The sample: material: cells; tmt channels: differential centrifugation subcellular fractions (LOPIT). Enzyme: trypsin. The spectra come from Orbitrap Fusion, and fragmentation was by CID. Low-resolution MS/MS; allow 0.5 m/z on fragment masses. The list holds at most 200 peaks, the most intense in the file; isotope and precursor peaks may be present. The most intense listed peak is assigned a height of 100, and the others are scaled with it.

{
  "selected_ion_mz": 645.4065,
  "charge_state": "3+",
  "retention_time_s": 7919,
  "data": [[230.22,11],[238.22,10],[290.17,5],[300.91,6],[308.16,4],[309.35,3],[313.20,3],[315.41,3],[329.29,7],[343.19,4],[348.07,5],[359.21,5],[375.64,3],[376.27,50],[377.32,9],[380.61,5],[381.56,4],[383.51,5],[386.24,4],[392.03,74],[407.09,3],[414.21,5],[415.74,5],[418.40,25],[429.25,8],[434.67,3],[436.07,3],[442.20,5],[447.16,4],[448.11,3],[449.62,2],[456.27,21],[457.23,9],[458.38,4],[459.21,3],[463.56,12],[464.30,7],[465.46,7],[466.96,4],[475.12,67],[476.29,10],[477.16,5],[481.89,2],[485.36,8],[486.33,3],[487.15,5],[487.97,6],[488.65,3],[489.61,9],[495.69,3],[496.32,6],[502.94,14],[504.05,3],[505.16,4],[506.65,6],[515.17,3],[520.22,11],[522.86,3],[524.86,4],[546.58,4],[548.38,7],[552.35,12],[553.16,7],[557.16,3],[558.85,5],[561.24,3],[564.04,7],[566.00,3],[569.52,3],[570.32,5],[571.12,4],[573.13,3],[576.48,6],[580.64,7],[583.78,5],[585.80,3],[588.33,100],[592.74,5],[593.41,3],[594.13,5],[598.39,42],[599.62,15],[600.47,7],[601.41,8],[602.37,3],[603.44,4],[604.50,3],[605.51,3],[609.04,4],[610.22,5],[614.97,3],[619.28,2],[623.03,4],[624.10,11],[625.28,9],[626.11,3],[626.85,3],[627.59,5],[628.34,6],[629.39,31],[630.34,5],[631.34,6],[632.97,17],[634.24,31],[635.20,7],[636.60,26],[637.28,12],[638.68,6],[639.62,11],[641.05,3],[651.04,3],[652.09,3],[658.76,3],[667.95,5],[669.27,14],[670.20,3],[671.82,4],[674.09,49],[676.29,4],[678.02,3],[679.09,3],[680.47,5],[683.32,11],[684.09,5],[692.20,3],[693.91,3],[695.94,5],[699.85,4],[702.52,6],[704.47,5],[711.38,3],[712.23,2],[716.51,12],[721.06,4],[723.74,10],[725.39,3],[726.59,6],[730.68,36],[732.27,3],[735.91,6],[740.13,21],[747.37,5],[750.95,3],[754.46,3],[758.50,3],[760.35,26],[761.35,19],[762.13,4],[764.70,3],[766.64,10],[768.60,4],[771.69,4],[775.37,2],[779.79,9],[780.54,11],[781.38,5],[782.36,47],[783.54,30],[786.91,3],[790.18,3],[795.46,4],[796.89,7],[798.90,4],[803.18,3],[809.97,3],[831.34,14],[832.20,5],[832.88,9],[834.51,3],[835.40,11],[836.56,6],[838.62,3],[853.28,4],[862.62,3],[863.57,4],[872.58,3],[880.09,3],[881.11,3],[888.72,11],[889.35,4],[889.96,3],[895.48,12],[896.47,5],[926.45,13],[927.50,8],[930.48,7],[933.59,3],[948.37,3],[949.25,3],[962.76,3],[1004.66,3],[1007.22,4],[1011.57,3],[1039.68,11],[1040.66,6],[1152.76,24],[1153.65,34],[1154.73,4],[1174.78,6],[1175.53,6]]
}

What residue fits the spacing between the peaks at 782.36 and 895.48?
The interval measures 113.12 and matches leucine or isoleucine (L/I), residue mass 113.08.

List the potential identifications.
(tmt)-LAALPAC(cam)LIHGLVK(tmt)
Confidence in the match: 99%

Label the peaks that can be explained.
238.22 → y2++
343.19 → b1+
376.27 → y1+
377.32 → y1+ isotope
392.03 → y5++
463.56 → b7++
475.12 → y2+
476.29 → y2+ isotope
485.36 → b3+
486.33 → b3+ isotope
520.22 → b8++
588.33 → y3+
598.39 → b4+
639.62 → precursor-H2O+++
669.27 → y10++
674.09 → b11++
730.68 → b12++
779.79 → b13++
782.36 → y5+
783.54 → y5+ isotope
895.48 → y6+
896.47 → y6+ isotope
926.45 → b7+
927.50 → b7+ isotope
1039.68 → b8+
1040.66 → b8+ isotope
1152.76 → b9+

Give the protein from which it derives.
Uncharacterized protein (PAPYR_1425, A0ABQ8USX0), residues 287 to 300.

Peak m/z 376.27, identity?
The annotation at m/z 376.27 is y1+, which stands for the last residue (K), charge 1+.

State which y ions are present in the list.
y1, y2, y3, y5, y6 and y10.